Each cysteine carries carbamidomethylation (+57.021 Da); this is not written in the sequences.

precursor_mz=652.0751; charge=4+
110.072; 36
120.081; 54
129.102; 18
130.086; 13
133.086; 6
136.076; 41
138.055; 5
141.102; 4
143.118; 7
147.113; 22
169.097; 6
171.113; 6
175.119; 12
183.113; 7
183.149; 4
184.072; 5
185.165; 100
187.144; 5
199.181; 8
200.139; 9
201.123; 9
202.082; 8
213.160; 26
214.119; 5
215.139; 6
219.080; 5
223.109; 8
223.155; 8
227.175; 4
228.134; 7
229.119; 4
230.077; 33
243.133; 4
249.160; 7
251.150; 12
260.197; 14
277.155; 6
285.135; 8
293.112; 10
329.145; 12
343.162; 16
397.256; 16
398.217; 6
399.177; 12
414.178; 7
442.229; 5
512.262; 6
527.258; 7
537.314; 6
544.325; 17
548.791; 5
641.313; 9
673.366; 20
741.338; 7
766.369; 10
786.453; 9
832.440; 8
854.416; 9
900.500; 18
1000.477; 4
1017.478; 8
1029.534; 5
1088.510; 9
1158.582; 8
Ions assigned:
147.113  y_1 +K
260.197  y_2 +I
397.256  y_3 +H
544.325  y_4 +F
673.366  y_5 +E
786.453  y_6 +L
900.500  y_7 +N
1029.534  y_8 +E
1158.582  y_9 +E
213.160  b_2 +IV
442.229  b_4 +ND
129.102  y_1-H2O
130.086  y_1-NH3
1017.478  y_16-NH3^2+
185.165  a_2
200.139  internal NL-CO
201.123  internal DI-CO
202.082  internal ND-CO
214.119  internal VN
215.139  internal LE-CO
219.080  internal AM(ox)
223.155  internal HI-CO
228.134  internal NL
229.119  internal DI
230.077  internal ND
243.133  internal LE
249.160  internal IY-CO
251.150  internal HI
277.155  internal IY
285.135  internal FH
329.145  internal VND
343.162  internal NDI
398.217  internal FHI
399.177  internal FNH
414.178  internal EFH
512.262  internal IFNH
527.258  internal LEFH
110.072  imm. H
120.081  imm. F
136.076  imm. Y
Peptide matches:
- IVNDIFNHIYAM(ox)EENLEFHIK - 0.99
Theoretical neutral mass: 2604.2683 Da
Precursor mass error: +1.2 ppm
Matched intensity: 80%
Bond coverage: 11 of 20
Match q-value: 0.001
Precursor neutral mass: 2604.271 Da
Stretches of unproven order: I1-V2, N3-D4, I5-M12

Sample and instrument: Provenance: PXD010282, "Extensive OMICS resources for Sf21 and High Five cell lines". The study covers Spodoptera frugiperda and Trichoplusia ni. Recorded for this sample: strain: Sf21; material: cells; extract: tryptic peptides, high pH reversed-phase prefractionated; method: MaxQuant Andromeda peak list, HCD FTMS. The proteins had been digested by trypsin. Fragment m/z values are singly charged equivalents where a charge could be assigned, and as recorded otherwise.